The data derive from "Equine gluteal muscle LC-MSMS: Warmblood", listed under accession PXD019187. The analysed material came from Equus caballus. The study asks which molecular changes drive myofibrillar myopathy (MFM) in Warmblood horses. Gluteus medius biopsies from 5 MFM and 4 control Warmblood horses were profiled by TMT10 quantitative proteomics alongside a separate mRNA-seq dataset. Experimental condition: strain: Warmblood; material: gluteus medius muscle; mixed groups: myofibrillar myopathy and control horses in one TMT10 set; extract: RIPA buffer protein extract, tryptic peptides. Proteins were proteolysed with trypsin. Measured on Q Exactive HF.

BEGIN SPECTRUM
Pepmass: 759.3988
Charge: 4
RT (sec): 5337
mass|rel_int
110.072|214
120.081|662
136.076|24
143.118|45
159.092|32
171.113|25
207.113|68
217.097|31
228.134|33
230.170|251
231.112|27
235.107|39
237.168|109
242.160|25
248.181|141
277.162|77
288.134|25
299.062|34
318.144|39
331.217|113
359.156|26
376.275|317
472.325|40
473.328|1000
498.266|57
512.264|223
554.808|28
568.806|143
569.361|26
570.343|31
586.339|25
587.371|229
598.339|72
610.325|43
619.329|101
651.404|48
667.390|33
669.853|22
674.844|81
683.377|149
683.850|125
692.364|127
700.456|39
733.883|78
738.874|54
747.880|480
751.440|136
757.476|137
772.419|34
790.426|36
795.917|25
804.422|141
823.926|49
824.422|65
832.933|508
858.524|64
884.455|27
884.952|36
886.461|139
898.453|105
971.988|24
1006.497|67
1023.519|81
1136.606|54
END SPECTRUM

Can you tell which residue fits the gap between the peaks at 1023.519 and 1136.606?
It works out to 113.087, which fits leucine or isoleucine (L/I) (residue mass 113.084).

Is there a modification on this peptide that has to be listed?
Yes, it bears a TMT 6/10/11-plex tag on the N-terminus and a TMT 6/10/11-plex tag on K23.

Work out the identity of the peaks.
y1 = 376.28, y2 = 473.33, y2 2+ = 237.17, y3 = 587.37, y4 = 700.46, y5 = 757.48, y6 = 858.52, b1 = 331.22, b4 = 586.34, b5 = 772.42, b6 = 886.46, b7 = 1023.52, b7 2+ = 512.26, b8 = 1136.61, b8 2+ = 568.81, b9 2+ = 619.33, b10 2+ = 683.85, b11 2+ = 747.88, b12 2+ = 804.42, b13 2+ = 832.93, b14 2+ = 898.45, b15 2+ = 971.99, y3-H2O = 569.36, y3-NH3 = 570.34, b7-NH3 = 1006.50, b9-H2O 2+ = 610.33, b10-H2O 2+ = 674.84, b11-H2O 2+ = 738.87, b13-H2O 2+ = 823.93, b13-NH3 2+ = 824.42, IG-CO internal = 143.12, IG internal = 171.11, FS-CO internal = 207.11, FS-H2O internal = 217.10, LN internal = 228.13, FS internal = 235.11, TW internal = 288.13, TEQ internal = 359.16, H immonium = 110.07, F immonium = 120.08, W immonium = 159.09, intact tag = 230.17

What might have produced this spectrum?
(tmt)-TPGTWNHITEQIGMFSFTGLNPK(tmt) (0.99)